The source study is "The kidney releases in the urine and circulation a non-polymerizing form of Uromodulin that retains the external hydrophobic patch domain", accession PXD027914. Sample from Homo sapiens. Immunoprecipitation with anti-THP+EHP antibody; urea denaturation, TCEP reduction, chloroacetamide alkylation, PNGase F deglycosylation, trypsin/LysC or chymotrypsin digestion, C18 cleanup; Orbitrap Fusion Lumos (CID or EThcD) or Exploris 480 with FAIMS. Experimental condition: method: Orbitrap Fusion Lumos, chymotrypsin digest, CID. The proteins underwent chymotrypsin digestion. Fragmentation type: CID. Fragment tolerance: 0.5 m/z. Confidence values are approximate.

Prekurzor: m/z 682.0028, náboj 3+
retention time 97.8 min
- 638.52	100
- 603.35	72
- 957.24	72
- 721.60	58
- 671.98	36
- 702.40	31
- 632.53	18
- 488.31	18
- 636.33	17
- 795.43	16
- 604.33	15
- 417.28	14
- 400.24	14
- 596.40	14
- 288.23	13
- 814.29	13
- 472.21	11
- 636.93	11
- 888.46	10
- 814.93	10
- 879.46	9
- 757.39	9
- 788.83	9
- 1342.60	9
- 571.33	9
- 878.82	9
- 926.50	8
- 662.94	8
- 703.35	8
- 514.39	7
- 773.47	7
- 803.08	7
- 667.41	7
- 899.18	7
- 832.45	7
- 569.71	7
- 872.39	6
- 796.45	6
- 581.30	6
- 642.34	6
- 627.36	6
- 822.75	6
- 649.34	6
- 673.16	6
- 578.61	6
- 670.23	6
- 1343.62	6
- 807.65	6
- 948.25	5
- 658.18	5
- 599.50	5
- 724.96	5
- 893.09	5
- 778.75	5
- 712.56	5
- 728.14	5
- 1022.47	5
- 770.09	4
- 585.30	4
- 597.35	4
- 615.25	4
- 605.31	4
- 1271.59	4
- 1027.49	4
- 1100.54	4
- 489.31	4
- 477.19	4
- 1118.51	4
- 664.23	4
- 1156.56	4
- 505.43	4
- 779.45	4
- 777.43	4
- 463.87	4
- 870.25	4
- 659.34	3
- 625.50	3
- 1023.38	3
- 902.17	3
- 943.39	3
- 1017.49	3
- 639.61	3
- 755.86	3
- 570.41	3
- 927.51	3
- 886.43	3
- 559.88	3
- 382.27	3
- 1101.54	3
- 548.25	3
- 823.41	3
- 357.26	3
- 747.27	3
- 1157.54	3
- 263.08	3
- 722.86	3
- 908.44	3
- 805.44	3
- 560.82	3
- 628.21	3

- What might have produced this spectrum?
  {"LQGTPVAQMTEDAVDAERL": "90%"}

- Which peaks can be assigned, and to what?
  * 288.23 = y2
* 382.27 = b4-H2O
* 400.24 = b4
* 417.28 = y3
* 488.31 = y4
* 489.31 = y4 13C
* 559.88 = y10++
* 585.30 = y5-H2O
* 596.40 = b6
* 597.35 = b6 13C
* 603.35 = y5
* 604.33 = y5 13C
* 625.50 = y11++
* 636.33 = b12++
* 649.34 = b7-H2O
* 662.94 = b13-H2O++
* 667.41 = b7
* 671.98 = b13++
* 702.40 = y6
* 703.35 = y6 13C
* 721.60 = b14++
* 724.96 = y13++
* 773.47 = y7
* 777.43 = b8-H2O
* 795.43 = b8
* 796.45 = b8 13C
* 878.82 = b17++
* 888.46 = y8
* 908.44 = b9-H2O
* 926.50 = b9
* 927.51 = b9 13C
* 957.24 = b18++
* 1017.49 = y9
* 1027.49 = b10
* 1118.51 = y10
* 1156.56 = b11
* 1157.54 = b11 13C
* 1271.59 = b12
* 1342.60 = b13
* 1343.62 = b13 13C

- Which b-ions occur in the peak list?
  b4, b6, b7, b8, b9, b10, b11, b12, b13, b14, b17 and b18.

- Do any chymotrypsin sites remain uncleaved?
  n = 1; after L1.

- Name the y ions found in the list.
  y2, y3, y4, y5, y6, y7, y8, y9, y10, y11 and y13.

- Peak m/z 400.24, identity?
  The ion at m/z 400.24 is b4, corresponding to the first 4 residues (LQGT), charge 1+.